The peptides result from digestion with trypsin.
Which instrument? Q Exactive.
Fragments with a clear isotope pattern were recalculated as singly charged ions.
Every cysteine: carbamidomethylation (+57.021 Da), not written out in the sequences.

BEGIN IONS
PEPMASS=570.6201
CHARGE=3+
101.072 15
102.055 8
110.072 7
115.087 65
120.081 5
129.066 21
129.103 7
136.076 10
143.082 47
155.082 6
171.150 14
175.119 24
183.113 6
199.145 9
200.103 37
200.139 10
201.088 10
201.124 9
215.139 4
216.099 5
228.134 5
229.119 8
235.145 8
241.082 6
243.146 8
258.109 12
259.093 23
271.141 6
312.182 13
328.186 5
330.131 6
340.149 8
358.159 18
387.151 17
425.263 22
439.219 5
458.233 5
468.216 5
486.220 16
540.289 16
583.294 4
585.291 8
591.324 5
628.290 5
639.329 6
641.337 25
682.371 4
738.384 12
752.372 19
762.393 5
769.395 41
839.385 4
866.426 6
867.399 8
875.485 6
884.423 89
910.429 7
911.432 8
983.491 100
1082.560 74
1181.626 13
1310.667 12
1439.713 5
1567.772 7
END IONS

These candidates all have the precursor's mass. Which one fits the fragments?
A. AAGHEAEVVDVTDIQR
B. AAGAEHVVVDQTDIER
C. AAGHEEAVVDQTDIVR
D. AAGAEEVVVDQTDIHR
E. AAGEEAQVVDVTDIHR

D = AAGAEEVVVDQTDIHR. Count the b and y ions that match: 4 for A, 7 for B, 4 for C, 18 for D and 10 for E.

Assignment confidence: 0.99
What each peak is: {"y1+": 175.119, "y2+": 312.182, "y3+": 425.263, "y4+": 540.289, "y5+": 641.337, "y6+": 769.395, "y7+": 884.423, "y8+": 983.491, "y9+": 1082.560, "y10+": 1181.626, "y10++": 591.324, "y11+": 1310.667, "y12+": 1439.713, "y14+": 1567.772, "b2+": 143.082, "b3+": 200.103, "b4+": 271.141, "b7+": 628.290, "y6-NH3+": 752.372, "y7-NH3+": 867.399, "a2+": 115.087, "a4+": 243.146, "internal AG": 129.066, "internal VV-CO": 171.150, "internal VV": 199.145, "internal AE": 201.088, "internal EV-CO": 201.124, "internal EV": 229.119, "internal EE-H2O": 241.082, "internal GAE": 258.109, "internal EE": 259.093, "internal EVV": 328.186, "internal AEE": 330.131, "internal EEV-H2O": 340.149, "internal EEV": 358.159, "internal GAEE": 387.151, "immonium Q": 101.072, "immonium E": 102.055, "immonium H": 110.072}